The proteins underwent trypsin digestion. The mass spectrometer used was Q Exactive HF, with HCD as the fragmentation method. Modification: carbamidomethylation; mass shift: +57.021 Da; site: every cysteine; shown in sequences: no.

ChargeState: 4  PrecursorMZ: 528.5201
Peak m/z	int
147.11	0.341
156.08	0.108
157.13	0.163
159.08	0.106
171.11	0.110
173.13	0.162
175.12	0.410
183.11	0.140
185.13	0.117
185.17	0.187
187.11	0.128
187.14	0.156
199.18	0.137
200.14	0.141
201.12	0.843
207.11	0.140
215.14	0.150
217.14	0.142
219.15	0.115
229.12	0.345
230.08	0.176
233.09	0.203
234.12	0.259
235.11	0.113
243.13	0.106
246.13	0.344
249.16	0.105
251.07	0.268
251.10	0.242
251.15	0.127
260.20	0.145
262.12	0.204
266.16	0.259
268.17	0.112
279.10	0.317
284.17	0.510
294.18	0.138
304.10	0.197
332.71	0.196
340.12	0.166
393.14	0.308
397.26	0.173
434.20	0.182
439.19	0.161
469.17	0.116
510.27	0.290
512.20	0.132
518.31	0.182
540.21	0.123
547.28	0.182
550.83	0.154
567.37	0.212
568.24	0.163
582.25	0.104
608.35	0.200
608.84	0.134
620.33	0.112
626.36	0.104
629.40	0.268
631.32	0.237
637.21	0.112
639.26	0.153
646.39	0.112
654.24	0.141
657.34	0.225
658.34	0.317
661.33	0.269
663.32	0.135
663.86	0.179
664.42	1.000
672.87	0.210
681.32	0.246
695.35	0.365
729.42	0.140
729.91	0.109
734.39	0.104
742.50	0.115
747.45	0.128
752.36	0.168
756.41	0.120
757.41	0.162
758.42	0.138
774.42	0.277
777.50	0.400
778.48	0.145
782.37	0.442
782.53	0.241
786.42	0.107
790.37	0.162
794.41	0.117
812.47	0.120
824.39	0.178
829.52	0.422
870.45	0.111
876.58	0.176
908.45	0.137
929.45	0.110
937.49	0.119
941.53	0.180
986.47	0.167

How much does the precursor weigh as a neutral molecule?
From (m/z − 1.00728) × 4 we get 2110.051 Da.

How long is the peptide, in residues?
The peptide is 18 residues long.

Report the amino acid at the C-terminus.
Lysine, written K.

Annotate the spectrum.
147.11 (y1 +K), 284.17 (y2 +H), 397.26 (y3 +I), 567.37 (y5 +GL), 664.42 (y6 +P), 332.71 (y6++), 777.50 (y7 +L), 876.58 (y8 +V), 550.83 (y10++ +SH), 608.35 (y11++ +D), 672.87 (y12++ +E), 729.42 (y13++ +L), 786.42 (y14++ +N), 279.10 (b2 +YD), 393.14 (b3 +N), 540.21 (b4 +F), 654.24 (b5 +N), 266.16 (y2-H2O), 663.86 (y12-H2O++), 251.10 (a2), 268.17 (internal LPG), 340.12 (internal DSH), 439.19 (internal DSHV), 469.17 (internal EDSH), 518.31 (internal PGLIH)

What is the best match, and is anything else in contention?
YDNFNLEDSHVLPGLIHK (prob. 99%)

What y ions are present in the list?
y1, y2, y3, y5, y6, y7, y8, y10, y11, y12, y13 and y14.

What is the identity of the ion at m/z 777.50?
m/z: 777.50 | Ion: y7 | Description: the last 7 residues (LPGLIHK), charge 1+

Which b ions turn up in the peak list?
b2, b3, b4 and b5.

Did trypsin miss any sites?
It has none.